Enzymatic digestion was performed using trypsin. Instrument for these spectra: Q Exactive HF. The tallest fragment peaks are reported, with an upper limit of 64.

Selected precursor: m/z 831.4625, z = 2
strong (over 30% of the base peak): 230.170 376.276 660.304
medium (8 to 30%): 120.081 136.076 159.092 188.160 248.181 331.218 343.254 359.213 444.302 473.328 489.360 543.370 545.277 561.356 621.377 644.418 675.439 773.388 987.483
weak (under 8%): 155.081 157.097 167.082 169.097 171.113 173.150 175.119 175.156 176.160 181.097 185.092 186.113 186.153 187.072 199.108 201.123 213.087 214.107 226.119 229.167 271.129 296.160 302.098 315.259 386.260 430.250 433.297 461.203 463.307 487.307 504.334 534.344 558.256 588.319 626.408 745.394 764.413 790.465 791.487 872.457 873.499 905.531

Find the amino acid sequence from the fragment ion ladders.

The precursor m/z of 831.4625 at charge 2+ translates to a neutral mass of 1660.910 Da.

y series | from C-terminus | start H2O + H+ (19.018):
y1 376.276: +357.258 = K(+229.16)
y2 489.360: +113.084 = L/I
y3 675.439: +186.079 = W
y4 790.465: +115.026 = possibly D
From the end of the y ladder to the whole peptide (MH+): 871.45 = unidentified residues

Take a proton (1.007) as the start and read the b series from the N-terminus:
b1 359.213: +358.206 = E with the terminal +229.16
b2 430.250: +71.037 = A
b3 545.277: +115.027 = D
b4 660.304: +115.027 = D
b5 773.388: +113.084 = L/I
b6 872.457: +99.069 = V
b7 987.483: +115.026 = possibly D
Spacing between the final b ion and MH+ minus water: 656.42 = unidentified residues

Partial sequence: [TMT6plex]-EADDLV[115.026 Da]WLK[TMT6plex]. Read L as L or I.

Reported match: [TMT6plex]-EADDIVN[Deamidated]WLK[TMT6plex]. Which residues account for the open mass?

115.026: N[Deamidated], 115.027 by calculation
The whole peptide comes to 1660.908 Da, against 1660.910 measured.

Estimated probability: 99%
Assignments:
- y1, 376.276
- y2, 489.360
- y3, 675.439
- y4, 790.465
- b1, 359.213
- b2, 430.250
- b3, 545.277
- b4, 660.304
- b5, 773.388
- b6, 872.457
- b7, 987.483
- a1, 331.218
- a5, 745.394
- int. ADD, 302.098
- imm W, 159.092
- whole tag, 230.170